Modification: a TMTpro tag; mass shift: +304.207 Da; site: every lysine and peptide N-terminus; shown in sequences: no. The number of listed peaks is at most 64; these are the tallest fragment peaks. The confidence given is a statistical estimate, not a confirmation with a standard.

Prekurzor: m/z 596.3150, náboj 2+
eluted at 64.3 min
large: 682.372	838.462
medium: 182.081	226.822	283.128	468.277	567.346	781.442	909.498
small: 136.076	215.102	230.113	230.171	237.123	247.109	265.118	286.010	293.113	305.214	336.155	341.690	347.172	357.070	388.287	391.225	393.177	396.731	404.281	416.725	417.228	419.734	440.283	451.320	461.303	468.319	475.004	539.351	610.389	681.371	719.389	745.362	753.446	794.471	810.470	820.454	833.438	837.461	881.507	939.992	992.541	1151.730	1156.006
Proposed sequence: YVDVGATY
Reliability: 99%
Chemical formula: C49[13C]7H83N9[15N]2O17; Error: +0.9 ppm; Residues whose order the peaks leave open: none
Peak identities: y1 +Y = 182.081, y2 +T = 283.128, b1 +Y = 468.277, b2 +V = 567.346, b3 +D = 682.372, b4 +V = 781.442, b5 +G = 838.462, b6 +A = 909.498, y2-H2O = 265.118, y3-H2O = 336.155, y4-H2O = 393.177, b5-H2O = 820.454, b7-H2O = 992.541, a1 = 440.283, a2 = 539.351, a4 = 753.446, a5 = 810.470, a6 = 881.507, VD internal = 215.102, GAT internal = 230.113, immonium Y = 136.076, tag ion = 305.214

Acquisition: The digesting enzyme was trypsin. Note that the instrument was Orbitrap Fusion Lumos.